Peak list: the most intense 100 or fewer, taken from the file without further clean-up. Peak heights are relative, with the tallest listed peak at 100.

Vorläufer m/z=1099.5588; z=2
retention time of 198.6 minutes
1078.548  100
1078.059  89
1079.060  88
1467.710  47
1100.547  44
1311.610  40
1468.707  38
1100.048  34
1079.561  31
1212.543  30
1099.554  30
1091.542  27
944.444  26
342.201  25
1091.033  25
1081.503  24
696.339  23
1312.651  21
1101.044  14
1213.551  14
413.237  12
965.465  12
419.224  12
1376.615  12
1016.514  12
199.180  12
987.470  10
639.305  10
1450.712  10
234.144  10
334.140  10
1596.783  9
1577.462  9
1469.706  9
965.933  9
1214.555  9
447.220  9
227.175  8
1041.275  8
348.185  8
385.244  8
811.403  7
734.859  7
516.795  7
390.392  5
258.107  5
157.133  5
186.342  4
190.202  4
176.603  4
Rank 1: LIDAFK(carb)GVVMHTFGGYANSK
Est. probability: 90%
Close rivals: (carb)-LIDAFKGVVMHTFGGYANSK - 5%
Mods: carbamylation on K6; Chemical formula: C100H152N26O28S; Backbone bonds with an ion: 12 of 19; Protein match: WD repeat-containing protein 82 (WDR82, Q6UXN9); Protein's organism: Homo sapiens; Neutral mass: 2197.103 Da; Order taken from the database: F5-K6, G7-V8, T12-G14, G15-Y16, S19-K20
Peaks accounted for for the leading candidate: y14 at 1467.710 | p 2+ 2nd isotope at 1100.547 | y12 at 1311.610 | y14 isotope at 1468.707 | p 2+ isotope at 1100.048 | y11 at 1212.543 | p 2+ at 1099.554 | p-NH3 2+ isotope at 1091.542 | y9 at 944.444 | b3 at 342.201 | p-NH3 2+ at 1091.033 | y10 at 1081.503 | p 2+ 3rd isotope at 1101.044 | y11 isotope at 1213.551 | b4 at 413.237 | y4 at 419.224 | a2 at 199.180 | y6 at 639.305 | y2 at 234.144 | internal-DAF at 334.140 | y14 2nd isotope at 1469.706 | y11 2nd isotope at 1214.555 | internal-IDAF at 447.220 | b2 at 227.175 | y3 at 348.185 | a4 at 385.244

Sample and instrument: Source organism: Homo sapiens. Digest: trypsin. Method used for fragmentation: HCD.